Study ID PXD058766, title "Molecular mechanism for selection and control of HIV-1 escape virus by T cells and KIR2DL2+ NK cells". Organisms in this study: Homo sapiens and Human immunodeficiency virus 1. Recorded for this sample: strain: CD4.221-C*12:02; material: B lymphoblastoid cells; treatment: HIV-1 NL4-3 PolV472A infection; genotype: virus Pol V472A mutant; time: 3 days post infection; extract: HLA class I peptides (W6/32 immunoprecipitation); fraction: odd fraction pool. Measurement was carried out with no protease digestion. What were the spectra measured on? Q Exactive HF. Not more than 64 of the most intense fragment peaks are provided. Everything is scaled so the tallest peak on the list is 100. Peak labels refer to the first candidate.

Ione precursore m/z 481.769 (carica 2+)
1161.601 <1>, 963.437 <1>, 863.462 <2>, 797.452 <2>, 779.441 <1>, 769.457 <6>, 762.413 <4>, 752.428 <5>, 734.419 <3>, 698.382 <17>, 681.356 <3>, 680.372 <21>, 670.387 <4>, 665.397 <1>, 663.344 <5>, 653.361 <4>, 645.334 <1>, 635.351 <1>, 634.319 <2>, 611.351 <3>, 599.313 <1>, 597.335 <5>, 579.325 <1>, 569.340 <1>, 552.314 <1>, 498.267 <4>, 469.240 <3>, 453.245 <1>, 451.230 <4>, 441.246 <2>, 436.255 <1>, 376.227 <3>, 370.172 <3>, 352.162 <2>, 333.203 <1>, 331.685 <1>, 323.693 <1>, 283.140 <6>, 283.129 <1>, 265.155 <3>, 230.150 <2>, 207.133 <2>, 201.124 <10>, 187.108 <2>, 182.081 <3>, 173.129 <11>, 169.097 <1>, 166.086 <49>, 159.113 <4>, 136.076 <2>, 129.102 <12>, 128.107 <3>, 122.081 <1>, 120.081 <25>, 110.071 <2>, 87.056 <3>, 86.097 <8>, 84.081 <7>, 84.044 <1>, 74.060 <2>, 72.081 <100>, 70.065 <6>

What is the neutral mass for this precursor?
961.523 Da, from (m/z − 1.00728) × 2.

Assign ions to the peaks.
immonium P 70.065; immonium V 72.081; immonium T 74.060; immonium K-NH3 84.081; immonium N 87.056; immonium F 120.081; internal SV-CO 159.113; y_1 166.086; internal PA 169.097; a_2 173.129; internal SV 187.108; b_2 201.124; internal TK 230.150; y_2 265.155; internal PAN 283.140; internal PANS 370.172; internal PANSV 469.240; b_6 611.351; y_6 634.319; a_7 670.387; b_7-H2O 680.372; b_7-NH3 681.356; b_7 698.382; y_7 762.413; a_8 769.457; b_8-H2O 779.441; b_8 797.452; y_8 863.462

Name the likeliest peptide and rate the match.
VTKPANSVF
P(correct): 0.99
Not ruled out: none in contention

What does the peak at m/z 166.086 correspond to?
The ion y_1 accounts for m/z 166.086: the last residue (F), charge 1+.